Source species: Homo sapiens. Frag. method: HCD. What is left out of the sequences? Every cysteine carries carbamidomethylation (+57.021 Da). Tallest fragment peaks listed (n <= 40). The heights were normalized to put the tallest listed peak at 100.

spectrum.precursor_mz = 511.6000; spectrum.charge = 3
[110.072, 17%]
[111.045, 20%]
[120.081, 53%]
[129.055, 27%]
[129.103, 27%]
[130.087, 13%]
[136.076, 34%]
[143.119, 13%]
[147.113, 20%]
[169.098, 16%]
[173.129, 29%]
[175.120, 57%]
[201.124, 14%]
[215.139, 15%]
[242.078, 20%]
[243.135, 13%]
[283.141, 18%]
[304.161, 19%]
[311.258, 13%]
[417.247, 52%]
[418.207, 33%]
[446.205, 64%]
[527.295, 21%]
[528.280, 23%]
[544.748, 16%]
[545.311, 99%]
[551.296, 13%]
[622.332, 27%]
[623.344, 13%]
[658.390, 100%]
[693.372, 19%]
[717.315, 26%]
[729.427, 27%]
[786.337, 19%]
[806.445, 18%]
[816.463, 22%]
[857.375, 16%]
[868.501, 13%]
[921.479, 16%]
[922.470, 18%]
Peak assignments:
136.076  imm(Y)
169.098  b2
175.120  y1
215.139  internal-LE-CO
243.135  internal-LE
283.141  b4
304.161  y2
417.247  y3
418.207  a5
446.205  b5
527.295  y4-H2O
528.280  y4-NH3
545.311  y4
658.390  y5
717.315  b8
729.427  y6
786.337  b9-H2O
816.463  y7
857.375  b10-H2O
Suggested sequence: PAGGYVGDSALQLER
Conf.: 90%
Modified residues: none | Chemical formula: C66H105N19O23 | Calculated monoisotopic mass: 1531.7631 Da | Error: +9.8 ppm | Protein: Tubulin beta-6 chain (TUBB6, Q9BUF5) | Location: 32-46 | Measured neutral mass: 1531.778 Da | Order not shown by the fragments: P1-A2, V6-D8